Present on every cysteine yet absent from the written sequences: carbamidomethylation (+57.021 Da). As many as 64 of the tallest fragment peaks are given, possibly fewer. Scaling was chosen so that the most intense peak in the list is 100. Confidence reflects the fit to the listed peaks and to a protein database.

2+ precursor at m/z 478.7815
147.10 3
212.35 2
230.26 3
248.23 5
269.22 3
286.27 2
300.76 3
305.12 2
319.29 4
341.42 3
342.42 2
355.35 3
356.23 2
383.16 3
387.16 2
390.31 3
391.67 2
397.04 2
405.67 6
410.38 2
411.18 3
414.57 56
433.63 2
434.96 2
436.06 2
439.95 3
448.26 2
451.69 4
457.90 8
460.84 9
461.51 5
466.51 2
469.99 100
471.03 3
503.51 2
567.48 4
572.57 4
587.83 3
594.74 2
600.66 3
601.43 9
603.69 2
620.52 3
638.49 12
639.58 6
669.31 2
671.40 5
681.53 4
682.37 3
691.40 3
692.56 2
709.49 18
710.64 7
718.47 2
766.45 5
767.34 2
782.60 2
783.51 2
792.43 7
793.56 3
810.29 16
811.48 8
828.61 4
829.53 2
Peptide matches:
1) ERAPLAATK, 0.99
Calculated monoisotopic mass: 955.5451 Da
Precursor mass error: +3.5 ppm
Explained intensity: 63%
Bonds covered: 7 of 8
Organism: Rhizobium leguminosarum
Stretches of unproven order: P4-L5
Annotated peaks: 147.10 y1+ | 230.26 y2-H2O+ | 248.23 y2+ | 269.22 b2-NH3+ | 286.27 b2+ | 300.76 y6++ | 319.29 y3+ | 390.31 y4+ | 414.57 y8++ | 469.99 parent-H2O++ | 567.48 b5+ | 620.52 b6-H2O+ | 638.49 b6+ | 639.58 b6+ isotope | 671.40 y7+ | 681.53 a7+ | 691.40 b7-H2O+ | 692.56 b7-H2O+ isotope | 709.49 b7+ | 710.64 b7+ isotope | 792.43 b8-H2O+

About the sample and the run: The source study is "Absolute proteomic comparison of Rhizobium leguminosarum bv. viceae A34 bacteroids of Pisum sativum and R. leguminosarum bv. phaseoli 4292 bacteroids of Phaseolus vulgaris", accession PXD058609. Sample details: material: root nodule bacteroids. Digestion protease: trypsin. MS instrument: LTQ Orbitrap | fragmentation: CID. Fragment masses are of low resolution, good to about 0.5 m/z.